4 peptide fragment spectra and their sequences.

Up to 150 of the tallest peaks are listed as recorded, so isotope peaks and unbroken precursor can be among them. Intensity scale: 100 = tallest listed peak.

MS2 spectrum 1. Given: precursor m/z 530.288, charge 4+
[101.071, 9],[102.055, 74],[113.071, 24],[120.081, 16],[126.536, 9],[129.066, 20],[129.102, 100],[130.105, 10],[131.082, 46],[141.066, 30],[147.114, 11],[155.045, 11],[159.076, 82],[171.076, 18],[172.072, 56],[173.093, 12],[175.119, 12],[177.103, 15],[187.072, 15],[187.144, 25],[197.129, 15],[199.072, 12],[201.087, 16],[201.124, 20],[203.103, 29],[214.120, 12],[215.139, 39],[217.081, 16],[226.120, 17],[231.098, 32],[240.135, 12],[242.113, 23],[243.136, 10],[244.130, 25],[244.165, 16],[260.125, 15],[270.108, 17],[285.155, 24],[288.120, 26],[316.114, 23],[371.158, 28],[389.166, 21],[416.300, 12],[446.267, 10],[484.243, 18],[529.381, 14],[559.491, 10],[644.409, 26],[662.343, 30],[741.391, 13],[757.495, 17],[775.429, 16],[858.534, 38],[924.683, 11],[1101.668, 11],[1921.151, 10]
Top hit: TGTEITDAEVDKTIDILRK (firm, 99%)
Organism: Cupriavidus necator | Residues the ladder does not order: T1-G2, I5-V10, D11-K12, D15-I16, L17-R18
Assignments: 147.114 -> y_1 | 416.300 -> y_3 | 644.409 -> y_5 | 757.495 -> y_6 | 858.534 -> y_7 | 1101.668 -> y_9 | 159.076 -> b_2 | 260.125 -> b_3 | 389.166 -> b_4 | 129.102 -> y_1-H2O | 141.066 -> b_2-H2O | 242.113 -> b_3-H2O | 371.158 -> b_4-H2O | 484.243 -> b_5-H2O | 131.082 -> a_2 | 270.108 -> int(GTE-H2O) | 288.120 -> int(GTE) | 316.114 -> int(DAE) | 102.055 -> imm(E) | 130.105 -> y_1-H2O 13C

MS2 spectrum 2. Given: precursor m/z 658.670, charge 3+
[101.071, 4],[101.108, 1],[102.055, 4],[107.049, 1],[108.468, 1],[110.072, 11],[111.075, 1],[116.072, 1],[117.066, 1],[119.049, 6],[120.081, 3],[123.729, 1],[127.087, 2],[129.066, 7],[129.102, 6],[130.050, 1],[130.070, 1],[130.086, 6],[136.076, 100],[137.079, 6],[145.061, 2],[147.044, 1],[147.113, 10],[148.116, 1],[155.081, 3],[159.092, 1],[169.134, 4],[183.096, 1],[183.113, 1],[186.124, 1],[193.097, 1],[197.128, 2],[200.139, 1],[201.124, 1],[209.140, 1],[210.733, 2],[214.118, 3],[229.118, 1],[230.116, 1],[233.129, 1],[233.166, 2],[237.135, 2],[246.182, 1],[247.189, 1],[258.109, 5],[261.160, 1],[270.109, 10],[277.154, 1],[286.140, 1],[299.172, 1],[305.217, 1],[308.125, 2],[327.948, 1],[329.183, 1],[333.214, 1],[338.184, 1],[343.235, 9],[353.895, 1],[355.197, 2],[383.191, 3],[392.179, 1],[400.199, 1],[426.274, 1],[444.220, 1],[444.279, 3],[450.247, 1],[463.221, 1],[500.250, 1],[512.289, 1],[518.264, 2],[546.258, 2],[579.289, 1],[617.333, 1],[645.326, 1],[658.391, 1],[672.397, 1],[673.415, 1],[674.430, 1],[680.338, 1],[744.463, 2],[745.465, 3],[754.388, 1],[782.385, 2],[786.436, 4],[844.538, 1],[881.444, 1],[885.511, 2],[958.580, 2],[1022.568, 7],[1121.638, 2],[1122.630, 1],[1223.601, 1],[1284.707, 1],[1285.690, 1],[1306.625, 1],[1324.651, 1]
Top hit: SGYPGDLYVHVNVETPVK (firm, 99%)
Organism: Cupriavidus necator | Residues the ladder does not order: S1-G2, P4-L7, V13-E14
Assignments: 147.113 -> y_1 | 246.182 -> y_2 | 343.235 -> y_3 | 444.279 -> y_4 | 672.397 -> y_6 | 786.436 -> y_7 | 885.511 -> y_8 | 1022.568 -> y_9 | 1121.638 -> y_10 | 1284.707 -> y_11 | 145.061 -> b_2 | 308.125 -> b_3 | 129.102 -> y_1-H2O | 130.086 -> y_1-NH3 | 426.274 -> y_4-H2O | 117.066 -> a_2 | 127.087 -> int(PG-CO) | 155.081 -> int(PG) | 169.134 -> int(PV-CO) | 186.124 -> int(VN-CO) | 197.128 -> int(PV) | 201.124 -> int(DL-CO) | 209.140 -> int(VH-CO) | 214.118 -> int(VN) | 229.118 -> int(DL) | 237.135 -> int(VH) | 270.109 -> int(PGD) | 277.154 -> int(LY) | 286.140 -> int(GDL) | 383.191 -> int(PGDL) | 400.199 -> int(YVH) | 450.247 -> int(VHVN) | 546.258 -> int(PGDLY) | 645.326 -> int(PGDLYV) | 101.108 -> imm(K) | 102.055 -> imm(E) | 110.072 -> imm(H) | 136.076 -> imm(Y) | 111.075 -> imm(H) 13C | 137.079 -> imm(Y) 13C | 148.116 -> y_1 13C

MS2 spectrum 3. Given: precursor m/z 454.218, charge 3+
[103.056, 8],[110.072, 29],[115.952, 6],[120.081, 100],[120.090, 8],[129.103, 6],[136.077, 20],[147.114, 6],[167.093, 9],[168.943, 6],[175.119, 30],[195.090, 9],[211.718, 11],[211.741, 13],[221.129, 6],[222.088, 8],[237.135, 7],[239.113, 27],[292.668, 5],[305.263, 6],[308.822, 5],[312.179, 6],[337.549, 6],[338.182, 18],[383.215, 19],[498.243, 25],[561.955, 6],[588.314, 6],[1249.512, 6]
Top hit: THVYNTFDAHR (firm, 99%)
Organism: Cupriavidus necator | Residues the ladder does not order: T1-H2, Y4-F7
Assignments: 175.119 -> y_1 | 312.179 -> y_2 | 383.215 -> y_3 | 498.243 -> y_4 | 239.113 -> b_2 | 338.182 -> b_3 | 237.135 -> int(HV) | 110.072 -> imm(H) | 120.081 -> imm(F) | 136.077 -> imm(Y)

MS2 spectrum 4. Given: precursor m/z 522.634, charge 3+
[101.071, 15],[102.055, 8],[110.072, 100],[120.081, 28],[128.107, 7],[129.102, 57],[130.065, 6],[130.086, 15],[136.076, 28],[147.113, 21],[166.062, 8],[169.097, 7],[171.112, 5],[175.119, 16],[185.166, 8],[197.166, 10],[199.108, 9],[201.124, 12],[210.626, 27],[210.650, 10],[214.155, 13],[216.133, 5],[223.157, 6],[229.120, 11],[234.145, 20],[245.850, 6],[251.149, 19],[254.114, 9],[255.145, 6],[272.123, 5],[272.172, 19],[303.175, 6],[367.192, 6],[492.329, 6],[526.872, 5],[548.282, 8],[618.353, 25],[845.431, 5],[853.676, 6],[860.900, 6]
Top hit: KIIHIDIDPSSISK (good, 90%)
Residues the ladder does not order: K1-H4, I5-I7, D8-I12
Assignments: 147.113 -> y_1 | 234.145 -> y_2 | 367.192 -> y_7²⁺ | 492.329 -> b_4 | 129.102 -> y_1-H2O | 130.086 -> y_1-NH3 | 216.133 -> y_2-H2O | 254.114 -> int(PSS-H2O) | 272.123 -> int(PSS) | 110.072 -> imm(H)

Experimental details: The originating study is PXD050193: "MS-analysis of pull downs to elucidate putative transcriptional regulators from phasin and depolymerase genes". Source species: Cupriavidus necator H16. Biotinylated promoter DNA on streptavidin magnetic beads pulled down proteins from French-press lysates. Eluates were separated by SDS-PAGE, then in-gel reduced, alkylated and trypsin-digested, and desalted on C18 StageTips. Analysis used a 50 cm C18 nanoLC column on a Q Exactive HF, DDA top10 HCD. The protease here was trypsin. MS/MS acquired on Q Exactive HF. Charge deconvolution was applied to those fragments whose charge was readable.